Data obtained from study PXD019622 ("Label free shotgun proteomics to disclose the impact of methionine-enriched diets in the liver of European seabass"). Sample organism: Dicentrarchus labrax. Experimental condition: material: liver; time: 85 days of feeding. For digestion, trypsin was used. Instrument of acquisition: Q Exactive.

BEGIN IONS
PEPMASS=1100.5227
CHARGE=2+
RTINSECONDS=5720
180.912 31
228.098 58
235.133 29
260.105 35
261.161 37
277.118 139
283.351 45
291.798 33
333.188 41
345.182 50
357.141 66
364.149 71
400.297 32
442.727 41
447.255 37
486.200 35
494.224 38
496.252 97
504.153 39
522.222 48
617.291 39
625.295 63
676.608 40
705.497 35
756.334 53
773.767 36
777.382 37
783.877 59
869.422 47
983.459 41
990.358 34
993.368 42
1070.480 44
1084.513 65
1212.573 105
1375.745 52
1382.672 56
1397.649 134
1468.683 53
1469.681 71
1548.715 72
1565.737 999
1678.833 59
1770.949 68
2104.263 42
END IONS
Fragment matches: 333.188 -> y(3), 496.252 -> y(4), 625.295 -> y(5), 756.334 -> y(6), 869.422 -> y(7), 983.459 -> y(8), 1084.513 -> y(9), 1212.573 -> y(10), 1397.649 -> y(12), 1468.683 -> y(13), 1565.737 -> y(14), 1678.833 -> y(15), 277.118 -> b(2), 364.149 -> b(3), 522.222 -> b(5), 1548.715 -> y(14)-NH3, 617.291 -> b(6)-H2O, 494.224 -> a(5), 1469.681 -> y(13) iso1
Proposed peptide: FESSALPAGQQTNLMEYASR
Estimated confidence: almost certain
Modified residues: none
Error: +1.9 ppm
Intensity explained: 67%
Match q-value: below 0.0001
Protein: Heat shock protein 75 kDa, mitochondrial (trap1, A0A8P4GB56)
Protein positions: 485-504
Organism: Dicentrarchus labrax